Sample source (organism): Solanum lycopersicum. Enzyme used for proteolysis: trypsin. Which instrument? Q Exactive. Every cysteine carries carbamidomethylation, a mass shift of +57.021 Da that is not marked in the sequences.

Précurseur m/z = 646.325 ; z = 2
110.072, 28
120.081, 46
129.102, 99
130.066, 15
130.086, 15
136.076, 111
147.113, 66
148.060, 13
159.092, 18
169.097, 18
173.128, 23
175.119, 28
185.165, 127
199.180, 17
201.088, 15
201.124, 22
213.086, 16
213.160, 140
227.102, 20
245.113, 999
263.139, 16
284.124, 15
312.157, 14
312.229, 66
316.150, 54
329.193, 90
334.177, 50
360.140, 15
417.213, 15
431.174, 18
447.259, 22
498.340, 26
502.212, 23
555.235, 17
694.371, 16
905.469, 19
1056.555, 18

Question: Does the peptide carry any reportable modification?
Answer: Negative.

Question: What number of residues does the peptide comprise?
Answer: 12 residues in total.

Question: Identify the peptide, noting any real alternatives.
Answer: VIVYATEEAAPE (near certain, 99%)

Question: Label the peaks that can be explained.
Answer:
- y1, 148.060
- y2, 245.113
- y3, 316.150
- b2, 213.160
- b3, 312.229
- b8, 905.469
- y2-H2O, 227.102
- a2, 185.165
- int(AP), 169.097
- int(EA), 201.088
- int(VY), 263.139
- int(VYA), 334.177
- int(TEE), 360.140
- int(IVYA), 447.259
- imm Y, 136.076

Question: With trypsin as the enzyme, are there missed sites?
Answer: There are none.